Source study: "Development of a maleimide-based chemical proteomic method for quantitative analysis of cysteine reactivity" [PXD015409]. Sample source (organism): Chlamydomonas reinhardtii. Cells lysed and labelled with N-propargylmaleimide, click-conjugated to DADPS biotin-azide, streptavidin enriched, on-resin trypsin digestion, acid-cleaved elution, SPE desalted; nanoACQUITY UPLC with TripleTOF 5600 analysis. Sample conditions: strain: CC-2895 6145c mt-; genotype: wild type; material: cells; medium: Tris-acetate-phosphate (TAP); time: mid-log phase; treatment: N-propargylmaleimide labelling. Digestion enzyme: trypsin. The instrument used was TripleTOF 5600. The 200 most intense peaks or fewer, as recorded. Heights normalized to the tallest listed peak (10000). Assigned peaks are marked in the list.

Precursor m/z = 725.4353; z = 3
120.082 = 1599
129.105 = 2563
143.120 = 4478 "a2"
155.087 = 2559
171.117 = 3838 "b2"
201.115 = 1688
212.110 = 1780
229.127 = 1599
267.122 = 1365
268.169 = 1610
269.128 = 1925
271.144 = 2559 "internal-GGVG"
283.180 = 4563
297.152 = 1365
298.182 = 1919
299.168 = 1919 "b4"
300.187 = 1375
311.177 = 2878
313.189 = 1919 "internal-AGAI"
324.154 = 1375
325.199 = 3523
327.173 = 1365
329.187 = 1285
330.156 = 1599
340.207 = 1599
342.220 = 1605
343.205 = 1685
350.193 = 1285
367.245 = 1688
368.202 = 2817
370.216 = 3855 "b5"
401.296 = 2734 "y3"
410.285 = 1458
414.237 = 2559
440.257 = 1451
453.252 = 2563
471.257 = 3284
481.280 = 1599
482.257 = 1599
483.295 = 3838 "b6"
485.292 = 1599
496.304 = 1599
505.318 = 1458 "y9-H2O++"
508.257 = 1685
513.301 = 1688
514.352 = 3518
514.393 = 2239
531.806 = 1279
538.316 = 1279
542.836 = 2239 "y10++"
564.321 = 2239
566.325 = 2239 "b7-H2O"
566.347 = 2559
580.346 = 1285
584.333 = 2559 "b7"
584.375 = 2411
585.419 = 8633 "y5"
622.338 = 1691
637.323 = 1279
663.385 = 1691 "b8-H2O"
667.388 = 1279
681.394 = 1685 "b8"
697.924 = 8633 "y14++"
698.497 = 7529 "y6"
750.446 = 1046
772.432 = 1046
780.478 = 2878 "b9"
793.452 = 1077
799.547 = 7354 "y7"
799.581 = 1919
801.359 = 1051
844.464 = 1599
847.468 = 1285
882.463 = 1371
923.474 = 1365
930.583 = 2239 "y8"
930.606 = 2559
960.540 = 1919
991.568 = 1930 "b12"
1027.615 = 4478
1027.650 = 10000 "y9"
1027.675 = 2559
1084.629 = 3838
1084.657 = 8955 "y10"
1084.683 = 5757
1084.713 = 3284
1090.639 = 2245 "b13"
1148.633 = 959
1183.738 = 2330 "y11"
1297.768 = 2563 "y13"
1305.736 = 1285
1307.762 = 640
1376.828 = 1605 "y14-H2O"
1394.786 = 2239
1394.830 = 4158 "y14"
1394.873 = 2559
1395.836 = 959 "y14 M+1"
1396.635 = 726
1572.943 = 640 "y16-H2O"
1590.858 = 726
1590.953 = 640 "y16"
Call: AVAGAITPVPGGVGPMTIAILLR 0.99
Mods: none
Molecular formula: C99H172N26O26S
Calculated mass: 2173.2657 Da
Backbone bonds with an ion: 16 of 22
Species: Chlamydomonas reinhardtii
Residues the ladder does not order: A1-V2, A3-G4, A19-I20, L21-R23